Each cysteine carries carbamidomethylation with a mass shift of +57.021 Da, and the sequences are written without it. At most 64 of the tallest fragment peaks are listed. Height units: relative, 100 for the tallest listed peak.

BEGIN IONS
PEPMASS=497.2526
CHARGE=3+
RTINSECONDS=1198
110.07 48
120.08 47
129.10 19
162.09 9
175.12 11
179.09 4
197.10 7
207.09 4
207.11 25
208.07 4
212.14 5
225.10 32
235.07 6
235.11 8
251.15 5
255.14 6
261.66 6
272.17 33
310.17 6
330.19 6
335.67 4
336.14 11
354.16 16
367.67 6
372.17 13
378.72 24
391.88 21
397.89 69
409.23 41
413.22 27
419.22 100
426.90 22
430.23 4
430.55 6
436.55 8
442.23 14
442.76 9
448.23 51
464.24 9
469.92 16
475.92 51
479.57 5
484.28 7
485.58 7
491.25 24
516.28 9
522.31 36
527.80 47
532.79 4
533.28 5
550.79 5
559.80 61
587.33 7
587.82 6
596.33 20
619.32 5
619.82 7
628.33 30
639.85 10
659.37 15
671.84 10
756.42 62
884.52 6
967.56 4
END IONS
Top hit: FSHSM(ox)KPHLHPR
Estimated probability: 99%
Lower-ranked matches: nothing close
Mods: oxidation on M5
Calculated mass: 1488.7408 Da
Precursor mass error: -3.3 ppm
Source protein: Lysozyme g-like protein 2 (LYG2, Q86SG7)
Location: 23-34
Measured neutral mass: 1488.736 Da
Interpreted peaks:
419.22 y10^3
756.42 y6
559.80 y9^2
475.92 prec-CH4SO^3
448.23 y11^3
110.07 imm. H
527.80 y9-CH4SO^2
120.08 imm. F
409.23 y3
522.31 y4
272.17 y2
225.10 int(SH)
628.33 y10^2
207.11 a2
378.72 y6^2
491.25 prec-H2O^3
596.33 y10-CH4SO^2
354.16 b3-H2O
659.37 y5
372.17 b3
175.12 y1
639.85 y11-CH4SO^2
671.84 y11^2
442.76 y7^2
516.28 y8^2
235.11 b2
619.82 y10-H2O^2 iso1
484.28 y8-CH4SO^2
197.10 int(SH-CO)
255.14 y2-NH3
235.07 int(SM(ox))
330.19 y5^2
884.52 y7
367.67 b6^2
261.66 y4^2
619.32 y10-H2O^2
251.15 int(HL)
550.79 y9-H2O^2
967.56 y8-CH4SO
207.09 int(SH-H2O)

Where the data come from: The sample is from Homo sapiens. Spectra were acquired by HCD fragmentation.